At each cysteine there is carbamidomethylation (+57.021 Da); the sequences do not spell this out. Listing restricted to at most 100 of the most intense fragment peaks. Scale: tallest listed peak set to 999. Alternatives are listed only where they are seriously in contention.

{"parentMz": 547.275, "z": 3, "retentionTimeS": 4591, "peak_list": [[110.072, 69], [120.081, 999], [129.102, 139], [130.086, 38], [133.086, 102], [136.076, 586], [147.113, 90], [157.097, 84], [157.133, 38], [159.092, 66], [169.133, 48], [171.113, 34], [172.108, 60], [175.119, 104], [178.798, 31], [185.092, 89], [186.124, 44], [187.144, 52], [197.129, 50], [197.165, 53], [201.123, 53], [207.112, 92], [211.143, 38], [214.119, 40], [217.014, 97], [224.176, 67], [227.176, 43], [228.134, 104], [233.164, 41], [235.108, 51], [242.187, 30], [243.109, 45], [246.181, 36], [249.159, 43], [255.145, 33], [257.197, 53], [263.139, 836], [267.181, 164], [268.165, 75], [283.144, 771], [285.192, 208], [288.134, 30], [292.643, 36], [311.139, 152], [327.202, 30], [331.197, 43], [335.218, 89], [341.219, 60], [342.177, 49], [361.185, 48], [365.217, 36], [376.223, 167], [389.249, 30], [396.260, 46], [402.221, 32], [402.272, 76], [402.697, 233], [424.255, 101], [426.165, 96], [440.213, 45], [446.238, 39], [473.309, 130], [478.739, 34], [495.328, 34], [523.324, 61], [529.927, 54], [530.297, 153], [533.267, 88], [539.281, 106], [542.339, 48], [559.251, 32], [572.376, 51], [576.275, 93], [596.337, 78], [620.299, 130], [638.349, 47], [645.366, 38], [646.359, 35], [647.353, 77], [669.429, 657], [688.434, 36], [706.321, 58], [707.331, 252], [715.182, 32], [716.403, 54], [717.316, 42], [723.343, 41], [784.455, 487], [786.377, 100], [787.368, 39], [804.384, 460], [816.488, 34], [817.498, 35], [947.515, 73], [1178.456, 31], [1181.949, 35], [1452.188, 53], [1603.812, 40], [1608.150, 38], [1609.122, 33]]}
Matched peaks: {"120.081": "imm F", "175.119": "y1", "207.112": "a2", "235.108": "b2", "255.145": "y2-NH3", "342.177": "y3-NH3", "361.185": "int NVF", "402.697": "y8++", "446.238": "y4", "533.267": "y5", "559.251": "b5-NH3", "576.275": "b5", "620.299": "y6", "706.321": "b6-NH3", "707.331": "y7", "723.343": "b6", "786.377": "y8-H2O", "804.384": "y8"}
Best hit: SFQNVFIPSSSSSPR
Probability: 0.99
Not ruled out: -
Theoretical neutral mass: 1638.8002 Da; Share of listed intensity explained: 26%; Cleavages seen: 9 of 14; Protein match: (2E,6E)-farnesyl diphosphate synthase (A0A0F7SPU6); Precursor neutral mass: 1638.803 Da; Stretches of unproven order: S1-F2, Q3-V5, S12-P14

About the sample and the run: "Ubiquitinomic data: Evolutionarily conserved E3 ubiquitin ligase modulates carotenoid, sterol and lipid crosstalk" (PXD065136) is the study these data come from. The sample was obtained from Phaffia rhodozyma. Experimental condition: strain: CBS 6938; genotype: wild type; material: cells; time: 12 h culture; extract: K-ε-GG ubiquitin remnant peptide enrichment. The peptides result from digestion with trypsin. Spectra were acquired by HCD fragmentation; the instrument was Q Exactive HF-X.